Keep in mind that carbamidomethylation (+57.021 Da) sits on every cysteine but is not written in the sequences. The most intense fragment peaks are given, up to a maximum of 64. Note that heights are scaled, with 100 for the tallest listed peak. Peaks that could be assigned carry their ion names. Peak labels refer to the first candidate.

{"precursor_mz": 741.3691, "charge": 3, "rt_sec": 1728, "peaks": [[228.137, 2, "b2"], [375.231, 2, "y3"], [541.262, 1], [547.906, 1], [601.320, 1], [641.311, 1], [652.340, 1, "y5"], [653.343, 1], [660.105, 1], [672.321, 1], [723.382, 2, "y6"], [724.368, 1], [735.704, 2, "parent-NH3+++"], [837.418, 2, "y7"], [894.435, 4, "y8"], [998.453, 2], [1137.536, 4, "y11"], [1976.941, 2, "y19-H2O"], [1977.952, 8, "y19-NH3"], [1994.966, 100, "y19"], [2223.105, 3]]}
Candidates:
- NIPGIRAEYAGGEGNANYSIR	90%
Modifications: none; Chemical formula: C95H148N30O32; Bond coverage: 7 of 20; Observed mass: 2221.085 Da; Order taken from the database: N1-I2, P3-A10, G11-E13, N17-Y18, S19-R21

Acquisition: In terms of species, the sample is from Caulobacter vibrioides NA1000. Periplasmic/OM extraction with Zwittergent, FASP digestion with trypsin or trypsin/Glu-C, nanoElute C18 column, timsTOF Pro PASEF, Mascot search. Experimental condition: strain: NA1000; medium: PYE. The proteins underwent trypsin digestion. Tandem mass spectra were obtained on timsTOF Pro.